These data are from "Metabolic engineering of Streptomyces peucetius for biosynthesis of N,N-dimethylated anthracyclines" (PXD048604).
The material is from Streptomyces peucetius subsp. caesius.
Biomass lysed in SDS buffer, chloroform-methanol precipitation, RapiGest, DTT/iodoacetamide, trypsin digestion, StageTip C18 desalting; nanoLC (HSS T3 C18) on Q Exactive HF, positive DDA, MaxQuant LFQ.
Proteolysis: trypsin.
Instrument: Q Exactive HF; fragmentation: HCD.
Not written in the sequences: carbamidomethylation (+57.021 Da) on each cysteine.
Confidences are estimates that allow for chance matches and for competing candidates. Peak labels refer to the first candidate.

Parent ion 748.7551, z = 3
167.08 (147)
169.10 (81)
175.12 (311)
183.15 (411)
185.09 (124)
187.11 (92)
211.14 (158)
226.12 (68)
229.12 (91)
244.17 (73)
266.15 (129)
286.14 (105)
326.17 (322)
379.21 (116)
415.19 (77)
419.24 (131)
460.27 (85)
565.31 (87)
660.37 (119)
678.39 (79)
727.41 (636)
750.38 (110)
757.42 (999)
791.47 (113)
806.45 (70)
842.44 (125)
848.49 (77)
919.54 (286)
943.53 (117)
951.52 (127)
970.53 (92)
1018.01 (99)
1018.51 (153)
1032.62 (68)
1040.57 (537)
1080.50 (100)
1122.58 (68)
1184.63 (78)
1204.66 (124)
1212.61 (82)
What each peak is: 757.42 is y7; 1040.57 is y10; 175.12 is y1; 919.54 is b9; 167.08 is internal PS-H2O; 185.09 is internal PS; 1204.66 is b12; 660.37 is y6; 943.53 is y9; 379.21 is y7²⁺; 791.47 is b7; 286.14 is internal IGD; 187.11 is internal SV; 565.31 is b5; 460.27 is b9²⁺; 1212.61 is y12; 169.10 is internal SV-H2O; 678.39 is b6; 848.49 is b8; 1032.62 is b10
Best candidate: KHDAILLGAIGDPSVPSGVLER 99%
Modifications: none
Chemical formula: C99H166N28O31
Error: +7.2 ppm
Bonds covered: 11 of 21
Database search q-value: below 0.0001